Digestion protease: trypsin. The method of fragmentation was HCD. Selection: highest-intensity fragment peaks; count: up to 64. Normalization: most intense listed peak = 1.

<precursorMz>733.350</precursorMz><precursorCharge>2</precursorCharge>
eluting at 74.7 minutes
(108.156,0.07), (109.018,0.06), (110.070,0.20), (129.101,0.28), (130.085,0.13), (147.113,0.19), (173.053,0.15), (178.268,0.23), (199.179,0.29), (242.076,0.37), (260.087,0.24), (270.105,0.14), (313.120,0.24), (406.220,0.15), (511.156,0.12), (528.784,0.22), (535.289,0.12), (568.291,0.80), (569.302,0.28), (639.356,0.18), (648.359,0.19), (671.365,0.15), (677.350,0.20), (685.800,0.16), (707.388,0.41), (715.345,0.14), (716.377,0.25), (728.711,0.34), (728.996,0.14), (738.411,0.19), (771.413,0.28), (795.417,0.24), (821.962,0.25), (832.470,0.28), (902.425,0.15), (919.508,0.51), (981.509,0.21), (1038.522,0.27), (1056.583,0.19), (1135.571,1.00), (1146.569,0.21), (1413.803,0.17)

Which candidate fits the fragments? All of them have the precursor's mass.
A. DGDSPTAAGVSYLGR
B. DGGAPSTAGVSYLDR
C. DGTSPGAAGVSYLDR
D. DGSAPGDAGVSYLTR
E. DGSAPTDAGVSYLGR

D, which is DGSAPGDAGVSYLTR. Count of matched b and y ions: 1 for A, 2 for B, 1 for C, 8 for D and 5 for E.

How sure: confident, 99%
Peak assignments:
b2 173.053
b3-H2O 242.076
b3 260.087
b4-H2O 313.120
y4-NH3 535.289
y11^2+ 568.291
y5 639.356
y6 738.411
y9 981.509
y10 1038.522
y11 1135.571